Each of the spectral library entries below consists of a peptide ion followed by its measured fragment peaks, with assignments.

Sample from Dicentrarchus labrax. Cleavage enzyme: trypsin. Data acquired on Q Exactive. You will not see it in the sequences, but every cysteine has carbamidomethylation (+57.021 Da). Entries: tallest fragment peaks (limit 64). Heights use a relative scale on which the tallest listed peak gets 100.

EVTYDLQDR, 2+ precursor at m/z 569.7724
84.04	11	imm. E-H2O
84.08	2	?
86.10	15	imm. L/I
91.05	2	?
101.07	4	imm. Q
102.06	13	a1+
110.07	2	?
112.09	2	imm. R-NH3
120.08	2	?
129.10	3	?
136.08	51	imm. Y
138.09	5	?
155.08	2	?
155.12	2	?
156.10	7	?
158.09	3	y1-NH3+
172.07	3	?
173.13	3	?
175.12	32	y1+
183.11	36	?
193.10	2	?
201.12	100	a2+
211.11	12	b2-H2O+
219.11	4	?
229.12	22	b2+
233.09	2	?
233.13	3	?
237.12	44	int. TY-CO
242.15	2	int. LQ
243.11	3	?
265.12	9	int. TY
266.15	2	y4++
269.12	2	?
273.12	2	y2-NH3+
279.10	6	int. YD
284.16	2	?
290.15	10	y2+
294.14	5	?
312.15	18	b3-H2O+
329.19	10	?
330.17	3	b3+
341.15	2	?
352.67	2	?
357.18	2	int. DLQ
380.14	18	int. TYD
383.17	2	?
384.15	2	?
401.18	5	y3-NH3+
418.20	20	y3+
429.21	9	?
444.22	4	?
447.22	2	?
457.21	2	?
475.22	2	b4-H2O+
531.29	55	y4+
607.28	5	?
629.29	3	y5-NH3+
646.31	74	y5+
704.34	4	?
718.35	2	?
726.32	3	?
761.36	3	?
809.38	32	y6+
910.43	32	y7+
Reliability: 99%

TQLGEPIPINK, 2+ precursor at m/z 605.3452
84.04	6	imm. E-H2O
84.08	5	imm. K-NH3
86.10	18	imm. L/I
101.07	4	imm. Q
102.06	3	imm. E
119.08	44	?
120.08	3	?
129.07	2	?
129.10	8	y1-H2O+
130.09	4	y1-NH3+
136.08	2	?
147.11	5	y1+
159.11	3	?
169.06	2	int. GE-H2O
171.11	3	int. LG
178.05	2	?
183.15	13	int. PI-CO
186.09	3	?
187.07	5	int. GE
187.14	2	?
195.08	21	?
199.18	7	?
202.12	5	a2+
209.09	2	int. EP-H2O
211.14	9	int. PI
212.10	6	b2-H2O+
213.09	3	b2-NH3+
214.15	2	?
226.12	4	?
227.10	2	int. EP
227.17	3	?
230.11	82	b2+
243.14	3	y2-H2O+
244.13	4	y2-NH3+
246.13	3	?
261.16	23	y2+
284.12	4	int. GEP
300.16	4	int. LGE
308.20	2	int. PIP
325.19	13	b3-H2O+
326.17	4	b3-NH3+
329.15	2	?
343.20	11	b3+
374.24	3	y3+
397.21	4	int. LGEP
400.22	2	b4+
421.28	3	int. PIPI
453.28	6	y4-H2O+
454.26	6	y4-NH3+
471.29	100	y4+
510.29	3	?
511.25	2	b5-H2O+
529.26	3	b5+
545.82	2	y10-H2O++
584.38	2	y5+
607.35	2	?
654.34	2	?
681.43	27	y6+
739.40	2	b7+
792.46	2	y7-H2O+
810.47	2	y7+
867.49	16	y8+
918.44	2	?
980.58	16	y9+
Reliability: 99%